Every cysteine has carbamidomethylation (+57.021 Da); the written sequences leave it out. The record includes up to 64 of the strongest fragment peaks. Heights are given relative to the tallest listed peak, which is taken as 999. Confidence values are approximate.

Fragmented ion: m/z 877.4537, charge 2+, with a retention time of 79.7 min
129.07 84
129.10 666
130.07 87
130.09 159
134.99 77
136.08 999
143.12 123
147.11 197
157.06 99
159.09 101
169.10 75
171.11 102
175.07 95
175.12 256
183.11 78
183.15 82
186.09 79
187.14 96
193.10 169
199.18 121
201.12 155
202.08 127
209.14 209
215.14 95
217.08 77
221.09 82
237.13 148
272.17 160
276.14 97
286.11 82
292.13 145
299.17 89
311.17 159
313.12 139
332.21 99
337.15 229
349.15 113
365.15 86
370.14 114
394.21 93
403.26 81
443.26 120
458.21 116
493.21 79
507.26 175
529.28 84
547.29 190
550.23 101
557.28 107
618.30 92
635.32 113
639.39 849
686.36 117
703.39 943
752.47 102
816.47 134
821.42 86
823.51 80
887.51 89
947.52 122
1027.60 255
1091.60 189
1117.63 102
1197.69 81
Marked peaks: 147.11 -> y1; 507.26 -> y4; 703.39 -> y6; 816.47 -> y7; 887.51 -> y8; 1091.60 -> y10; 202.08 -> b3; 365.15 -> b4; 493.21 -> b5; 550.23 -> b6; 129.10 -> y1-H2O; 130.09 -> y1-NH3; 443.26 -> y4-CH4SO; 639.39 -> y6-CH4SO; 686.36 -> y6-NH3; 752.47 -> y7-CH4SO; 823.51 -> y8-CH4SO; 1027.60 -> y10-CH4SO; 337.15 -> a4; 276.14 -> internal GFA; 299.17 -> internal QGI; 311.17 -> internal PVN; 349.15 -> internal GYQ; 458.21 -> internal PVNM[+15.9949]; 557.28 -> internal PVNM[+15.9949]V; 136.08 -> imm Y
Candidate sequences:
1. SGGYQGIGFAIPVNM[+15.9949]VK (almost certain, 99%)
Theoretical neutral mass: 1752.8869 Da
Precursor mass error: +3.4 ppm
Intensity explained: 60%
Cleavages seen: 10 of 16
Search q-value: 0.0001
Species: Kuenenia stuttgartiensis
Observed mass: 1752.893 Da
Residues whose order the peaks leave open: S1-G3, G8-F9, P12-V13, N14-V16

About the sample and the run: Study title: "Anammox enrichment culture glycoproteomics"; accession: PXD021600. Organisms in this study: Candidatus Kuenenia stuttgartensis and Candidatus Brocadia sapporoensis. The sample: material: enrichment culture biomass. Protease used: trypsin. Spectra were recorded on Q Exactive using HCD fragmentation.